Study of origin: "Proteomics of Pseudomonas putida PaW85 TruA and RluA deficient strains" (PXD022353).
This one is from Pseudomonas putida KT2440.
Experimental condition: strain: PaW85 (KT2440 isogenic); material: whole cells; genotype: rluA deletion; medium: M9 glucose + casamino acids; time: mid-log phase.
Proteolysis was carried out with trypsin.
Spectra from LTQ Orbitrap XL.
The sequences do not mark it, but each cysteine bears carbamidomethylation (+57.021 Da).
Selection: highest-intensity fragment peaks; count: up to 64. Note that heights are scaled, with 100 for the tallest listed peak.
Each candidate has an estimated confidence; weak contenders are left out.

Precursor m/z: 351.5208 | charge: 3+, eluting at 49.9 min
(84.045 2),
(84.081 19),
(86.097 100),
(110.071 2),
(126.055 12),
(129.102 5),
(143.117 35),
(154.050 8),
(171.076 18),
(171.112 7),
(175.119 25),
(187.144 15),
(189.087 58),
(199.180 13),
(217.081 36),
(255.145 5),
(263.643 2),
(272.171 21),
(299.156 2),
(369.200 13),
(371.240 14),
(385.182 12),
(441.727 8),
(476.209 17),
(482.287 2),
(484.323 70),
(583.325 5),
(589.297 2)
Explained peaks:
  175.119 y1 +R
  263.643 y4++ +HVD
  299.156 y5++ +A
  385.182 y7++ +GD
  441.727 y8++ +L
  171.112 b2 +AV
  143.117 a2
  86.097 L/I immonium
  110.071 H immonium
Best candidate: AVLGDAHVDR
P(correct): 99%
Calculated mass: 1051.5411 Da; Precursor mass error: -0.5 ppm